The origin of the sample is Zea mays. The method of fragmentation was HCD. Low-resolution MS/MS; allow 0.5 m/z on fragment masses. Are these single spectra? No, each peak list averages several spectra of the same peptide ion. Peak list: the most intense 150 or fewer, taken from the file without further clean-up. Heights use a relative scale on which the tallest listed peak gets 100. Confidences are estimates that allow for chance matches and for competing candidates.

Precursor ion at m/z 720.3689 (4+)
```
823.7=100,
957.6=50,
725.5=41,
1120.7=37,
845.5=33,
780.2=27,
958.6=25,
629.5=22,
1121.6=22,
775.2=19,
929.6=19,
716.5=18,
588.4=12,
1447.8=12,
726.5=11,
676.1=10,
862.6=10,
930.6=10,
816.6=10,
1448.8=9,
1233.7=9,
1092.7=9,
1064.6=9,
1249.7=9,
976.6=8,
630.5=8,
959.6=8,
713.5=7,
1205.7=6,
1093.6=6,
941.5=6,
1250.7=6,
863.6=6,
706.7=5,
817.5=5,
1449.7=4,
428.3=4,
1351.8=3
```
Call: RFLPDSQIYIPTPTWSNHHNIWR (confident, 99%)
Elemental formula: C134H192N38O34; Theoretical neutral mass: 2877.4463 Da; Stretches of unproven order: R1-D5, S6-I8, W15-S16, N20-R23
Assignments:
| m/z | ion |
|---|---|
| 588.4 | y4 |
| 629.5 | b5 |
| 630.5 | b5 M+1 |
| 676.1 | y10++ |
| 716.5 | b6 or b12++ |
| 725.5 | y5 |
| 726.5 | y5 M+1 |
| 775.2 | y12++ |
| 816.6 | a7 |
| 823.7 | y13++ |
| 845.5 | y6-NH3 |
| 862.6 | y6 |
| 863.6 | y6 M+1 |
| 929.6 | a8 |
| 957.6 | b8 |
| 976.6 | y7 |
| 1092.7 | a9 |
| 1120.7 | b9 |
| 1121.6 | b9 M+1 |
| 1205.7 | a10 |
| 1233.7 | b10 |
| 1249.7 | y9 |
| 1250.7 | y9 M+1 |
| 1447.8 | y11 |
| 1448.8 | y11 M+1 |